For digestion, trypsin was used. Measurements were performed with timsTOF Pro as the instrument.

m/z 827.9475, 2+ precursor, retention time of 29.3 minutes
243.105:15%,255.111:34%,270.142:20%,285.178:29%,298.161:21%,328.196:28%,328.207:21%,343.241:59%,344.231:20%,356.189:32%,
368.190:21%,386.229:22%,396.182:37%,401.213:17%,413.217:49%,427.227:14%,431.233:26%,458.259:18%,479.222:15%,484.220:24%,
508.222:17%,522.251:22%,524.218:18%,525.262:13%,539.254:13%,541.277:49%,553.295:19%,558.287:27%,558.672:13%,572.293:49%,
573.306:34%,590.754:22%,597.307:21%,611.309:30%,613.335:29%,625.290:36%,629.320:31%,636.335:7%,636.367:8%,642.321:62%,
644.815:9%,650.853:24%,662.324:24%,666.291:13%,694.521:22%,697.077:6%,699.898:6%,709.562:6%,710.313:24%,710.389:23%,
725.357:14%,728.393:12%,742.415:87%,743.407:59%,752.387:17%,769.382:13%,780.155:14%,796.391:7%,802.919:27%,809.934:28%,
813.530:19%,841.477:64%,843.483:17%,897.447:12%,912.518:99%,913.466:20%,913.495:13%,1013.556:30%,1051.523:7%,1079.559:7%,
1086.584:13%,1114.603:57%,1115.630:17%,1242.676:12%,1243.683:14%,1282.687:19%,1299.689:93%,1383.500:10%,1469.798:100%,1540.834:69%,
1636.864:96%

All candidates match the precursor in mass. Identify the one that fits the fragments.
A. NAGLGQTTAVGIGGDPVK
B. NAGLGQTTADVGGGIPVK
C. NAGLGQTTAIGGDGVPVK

A, NAGLGQTTAVGIGGDPVK. A count of matched b and y ions gives 18 for A, 14 for B and 15 for C.

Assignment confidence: 0.90
Peak labels:
- b(3), 243.105
- a(4), 328.196
- y(3), 343.241
- b(4), 356.189
- b(5)-NH3, 396.182
- b(5), 413.217
- y(4), 458.259
- b(6), 541.277
- y(6), 572.293
- y(13)-NH3++, 613.335
- b(7)-NH3, 625.290
- b(7), 642.321
- b(8)-H2O, 725.357
- y(8), 742.415
- b(9)-H2O, 796.391
- y(9), 841.477
- y(10), 912.518
- b(10), 913.466
- y(11), 1013.556
- y(12), 1114.603
- y(13), 1242.676
- y(13) 13C, 1243.683
- y(14)-NH3, 1282.687
- y(14), 1299.689
- y(16), 1469.798
- y(17), 1540.834